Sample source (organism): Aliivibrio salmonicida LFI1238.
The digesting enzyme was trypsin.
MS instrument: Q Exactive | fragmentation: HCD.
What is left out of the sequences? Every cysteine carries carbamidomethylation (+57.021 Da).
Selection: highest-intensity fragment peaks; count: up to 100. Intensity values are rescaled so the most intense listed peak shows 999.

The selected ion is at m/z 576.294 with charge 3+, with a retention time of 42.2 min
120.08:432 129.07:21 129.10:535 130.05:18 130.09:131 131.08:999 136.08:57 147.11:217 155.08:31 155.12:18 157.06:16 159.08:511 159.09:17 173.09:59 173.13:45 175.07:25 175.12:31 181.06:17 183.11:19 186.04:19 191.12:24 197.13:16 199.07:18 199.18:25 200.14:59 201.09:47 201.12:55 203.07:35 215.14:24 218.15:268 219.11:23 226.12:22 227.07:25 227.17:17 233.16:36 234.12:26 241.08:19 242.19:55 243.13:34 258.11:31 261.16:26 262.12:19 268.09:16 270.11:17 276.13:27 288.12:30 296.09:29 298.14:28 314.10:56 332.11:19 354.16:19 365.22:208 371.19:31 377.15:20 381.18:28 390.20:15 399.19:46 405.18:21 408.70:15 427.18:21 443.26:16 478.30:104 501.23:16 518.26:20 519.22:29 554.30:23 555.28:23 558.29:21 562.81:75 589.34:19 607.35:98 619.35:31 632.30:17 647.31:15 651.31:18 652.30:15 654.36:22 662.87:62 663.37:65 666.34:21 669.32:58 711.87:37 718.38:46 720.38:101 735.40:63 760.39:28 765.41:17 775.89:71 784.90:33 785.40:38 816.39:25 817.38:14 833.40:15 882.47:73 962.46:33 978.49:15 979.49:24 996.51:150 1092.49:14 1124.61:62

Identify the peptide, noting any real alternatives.
SAEN[+0.9840]SLKNFQELFAK (confidence 99%)

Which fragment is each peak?
120.08 -> F immonium; 129.10 -> y1-H2O; 130.09 -> y1-NH3; 131.08 -> a2; 147.11 -> y1; 159.08 -> b2; 173.09 -> int AE-CO; 175.07 -> int N[+0.9840]S-CO; 183.11 -> y3++; 191.12 -> int FA-CO; 200.14 -> y2-H2O; 201.09 -> int AE; 201.12 -> y2-NH3; 203.07 -> int N[+0.9840]S; 215.14 -> int EL-CO; 218.15 -> y2; 219.11 -> int FA; 233.16 -> int LF-CO; 234.12 -> int NF-CO; 242.19 -> int LK; 243.13 -> int EL; 258.11 -> int QE; 261.16 -> int LF; 262.12 -> int NF; 270.11 -> b3-H2O; 276.13 -> int FQ; 288.12 -> b3; 314.10 -> int EN[+0.9840]S-H2O; 332.11 -> int EN[+0.9840]S; 365.22 -> y3; 371.19 -> int QEL; 390.20 -> int ELF; 405.18 -> int FQE; 443.26 -> int SLKN; 478.30 -> y4; 518.26 -> int FQEL; 519.22 -> int NFQE; 554.30 -> y9-NH3++; 562.81 -> y9++; 589.34 -> y5-H2O; 607.35 -> y5; 619.35 -> y10++; 654.36 -> y11-NH3++; 662.87 -> y11++; 663.37 -> y11++ 13C; 711.87 -> y12-NH3++; 718.38 -> y6-NH3; 720.38 -> y12++; 735.40 -> y6; 775.89 -> y13-H2O++; 784.90 -> y13++; 785.40 -> y13++ 13C; 882.47 -> y7; 978.49 -> y8-H2O; 979.49 -> y8-NH3; 996.51 -> y8; 1124.61 -> y9